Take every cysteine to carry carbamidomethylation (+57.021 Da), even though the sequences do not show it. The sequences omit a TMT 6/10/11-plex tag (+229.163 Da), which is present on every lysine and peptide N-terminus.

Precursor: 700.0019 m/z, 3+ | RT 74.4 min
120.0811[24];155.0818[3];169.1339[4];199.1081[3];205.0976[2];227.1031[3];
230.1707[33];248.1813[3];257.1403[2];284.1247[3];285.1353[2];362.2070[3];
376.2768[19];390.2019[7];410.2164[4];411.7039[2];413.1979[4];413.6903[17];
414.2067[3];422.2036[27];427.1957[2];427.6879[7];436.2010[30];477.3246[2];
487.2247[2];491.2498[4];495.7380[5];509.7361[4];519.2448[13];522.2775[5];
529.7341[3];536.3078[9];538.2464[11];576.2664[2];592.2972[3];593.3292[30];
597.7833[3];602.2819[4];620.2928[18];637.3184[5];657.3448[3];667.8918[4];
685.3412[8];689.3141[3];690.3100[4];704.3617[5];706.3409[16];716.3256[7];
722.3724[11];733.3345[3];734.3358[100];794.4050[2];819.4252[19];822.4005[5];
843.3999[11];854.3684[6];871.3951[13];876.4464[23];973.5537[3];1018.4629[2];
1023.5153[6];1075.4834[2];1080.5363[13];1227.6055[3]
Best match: CETNHFGFGPEGCK
Confidence: 0.99
Modifications: only the fixed ones; Elemental formula: C85[13C]8H138N22[15N]2O27S2; Calculated monoisotopic mass: 2096.9814 Da; Error: +1.2 ppm; Bonds covered: 13 of 13; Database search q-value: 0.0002; Protein match: Laminin subunit gamma-1 (Lamc1, P02468); Protein's organism: Mus musculus; Observed mass: 2096.984 Da; Order not shown by the fragments: none
Explained peaks:
* 376.2768 = y1
* 536.3078 = y2
* 593.3292 = y3
* 722.3724 = y4
* 819.4252 = y5
* 410.2164 = y5++
* 876.4464 = y6
* 1023.5153 = y7
* 1080.5363 = y8
* 1227.6055 = y9
* 390.2019 = b1
* 519.2448 = b2
* 620.2928 = b3
* 734.3358 = b4
* 871.3951 = b5
* 436.2010 = b5++
* 1018.4629 = b6
* 509.7361 = b6++
* 1075.4834 = b7
* 538.2464 = b7++
* 704.3617 = y4-H2O
* 602.2819 = b3-H2O
* 716.3256 = b4-H2O
* 854.3684 = b5-NH3
* 427.1957 = b5-H2O++
* 427.6879 = b5-NH3++
* 529.7341 = b7-NH3++
* 362.2070 = a1
* 491.2498 = a2
* 592.2972 = a3
* 706.3409 = a4
* 843.3999 = a5
* 155.0818 = GP internal
* 199.1081 = PE-CO internal
* 205.0976 = FG internal
* 227.1031 = PE internal
* 257.1403 = HF-CO internal
* 284.1247 = GPE internal
* 285.1353 = HF internal
* 120.0811 = F immonium
* 230.1707 = intact tag

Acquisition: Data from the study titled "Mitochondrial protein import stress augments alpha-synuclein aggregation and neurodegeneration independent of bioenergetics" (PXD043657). Sample from Mus musculus. Sample conditions: material: spinal cord, Triton X-100 insoluble fraction; extract: 0.5% Triton X-100 insoluble fraction. Digestion of the proteins employed trypsin. The measurements were made on Orbitrap Fusion Lumos.